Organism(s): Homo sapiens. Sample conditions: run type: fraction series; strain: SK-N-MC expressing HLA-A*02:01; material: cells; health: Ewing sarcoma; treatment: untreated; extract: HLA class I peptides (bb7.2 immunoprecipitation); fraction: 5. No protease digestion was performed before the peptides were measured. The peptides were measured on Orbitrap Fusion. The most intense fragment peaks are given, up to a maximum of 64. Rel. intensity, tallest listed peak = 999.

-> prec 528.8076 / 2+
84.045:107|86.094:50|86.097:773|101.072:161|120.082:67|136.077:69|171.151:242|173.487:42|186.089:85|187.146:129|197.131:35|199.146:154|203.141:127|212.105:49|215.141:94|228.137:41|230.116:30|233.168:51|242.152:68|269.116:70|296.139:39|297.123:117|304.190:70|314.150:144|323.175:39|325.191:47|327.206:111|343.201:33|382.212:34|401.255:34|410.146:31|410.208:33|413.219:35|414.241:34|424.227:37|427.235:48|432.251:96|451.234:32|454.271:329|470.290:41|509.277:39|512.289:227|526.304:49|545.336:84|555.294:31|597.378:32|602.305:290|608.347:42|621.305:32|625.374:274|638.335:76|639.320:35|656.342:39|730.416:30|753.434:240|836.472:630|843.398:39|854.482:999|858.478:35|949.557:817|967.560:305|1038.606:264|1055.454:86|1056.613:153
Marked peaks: 203.141 y2 +LA | 304.190 y3 +T | 432.251 y4 +Q | 545.336 y5 +I | 730.416 y7 +GQ | 858.478 y8 +Q | 199.146 b2 +VV | 327.206 b3 +Q | 512.289 b5 +GQ | 625.374 b6 +I | 753.434 b7 +Q | 854.482 b8 +T | 967.560 b9 +L | 414.241 y4-H2O | 608.347 b6-NH3 | 836.472 b8-H2O | 949.557 b9-H2O | 171.151 a2 | 597.378 a6 | 1056.613 parent | 186.089 internal QG | 187.146 internal TL-CO | 197.131 internal TL-H2O | 212.105 internal QT-H2O | 215.141 internal TL | 228.137 internal VQ | 230.116 internal QT | 242.152 internal QI | 314.150 internal QGQ | 325.191 internal IQT-H2O | 343.201 internal IQT | 413.219 internal VQGQ | 427.235 internal QGQI | 84.045 imm. Q-NH3 | 86.097 imm. L/I | 101.072 imm. Q
Candidate: VVQGQIQTLA
Chance of being right: 99%
Alternatives: n/a
Modifications: none; Molecular formula: C46H81N13O15; Mass error: +3.0 ppm; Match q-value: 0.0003; Protein match: Nuclear transcription factor Y subunit gamma (NFYC, Q13952); Species: Homo sapiens; Measured neutral mass: 1055.601 Da